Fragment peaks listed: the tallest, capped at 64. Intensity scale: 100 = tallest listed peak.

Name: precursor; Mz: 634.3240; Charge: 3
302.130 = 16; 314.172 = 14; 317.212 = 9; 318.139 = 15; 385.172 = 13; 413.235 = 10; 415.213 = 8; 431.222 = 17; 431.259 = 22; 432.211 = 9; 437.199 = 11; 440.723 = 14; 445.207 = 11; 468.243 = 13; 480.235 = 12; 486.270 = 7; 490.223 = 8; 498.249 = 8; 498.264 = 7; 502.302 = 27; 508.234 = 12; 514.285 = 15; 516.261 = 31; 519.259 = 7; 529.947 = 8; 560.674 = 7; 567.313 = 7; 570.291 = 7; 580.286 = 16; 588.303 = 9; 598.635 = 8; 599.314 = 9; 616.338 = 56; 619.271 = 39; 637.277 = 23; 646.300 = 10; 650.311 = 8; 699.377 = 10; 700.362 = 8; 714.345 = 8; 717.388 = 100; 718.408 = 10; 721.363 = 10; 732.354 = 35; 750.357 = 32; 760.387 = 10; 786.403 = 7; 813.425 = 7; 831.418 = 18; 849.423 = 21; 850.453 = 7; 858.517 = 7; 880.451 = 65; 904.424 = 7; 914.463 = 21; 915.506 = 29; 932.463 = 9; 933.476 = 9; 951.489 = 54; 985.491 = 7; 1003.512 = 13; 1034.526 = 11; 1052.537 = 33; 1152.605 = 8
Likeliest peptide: AYTTAQ[Deamidated]LVTAYTNANLGK
Match probability: 99%
Modifications: deamidation on Q6 | Chemical formula: C84H133N21O29 | Theoretical neutral mass: 1899.9578 Da | Share of listed intensity explained: 67% | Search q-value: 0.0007 | Species: Caulobacter vibrioides | Observed mass: 1899.950 Da | Residues whose order the peaks leave open: A1-T4, L16-K18
Fragment annotation: 317.212 [y3]; 431.259 [y4]; 502.302 [y5]; 616.338 [y6]; 717.388 [y7]; 880.451 [y8]; 440.723 [y8²⁺]; 951.489 [y9]; 1052.537 [y10]; 437.199 [b4]; 508.234 [b5]; 637.277 [b6]; 750.357 [b7]; 849.423 [b8]; 599.314 [y6-NH3]; 699.377 [y7-H2O]; 700.362 [y7-NH3]; 432.211 [y8-NH3²⁺]; 933.476 [y9-H2O]; 1034.526 [y10-H2O]; 318.139 [b3-H2O]; 490.223 [b5-H2O]; 619.271 [b6-H2O]; 732.354 [b7-H2O]; 831.418 [b8-H2O]; 932.463 [b9-H2O]; 1003.512 [b10-H2O]; 302.130 [int. TAQ[Deamidated]]; 314.172 [int. AQ[Deamidated]L]; 413.235 [int. AQ[Deamidated]LV]; 415.213 [int. TAQ[Deamidated]L]

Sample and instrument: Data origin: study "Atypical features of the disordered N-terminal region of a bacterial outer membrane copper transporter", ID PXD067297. This sample is of Caulobacter vibrioides NA1000 origin. Experimental condition: strain: NA1000; medium: PYE. Enzyme: trypsin. Acquired on timsTOF Pro.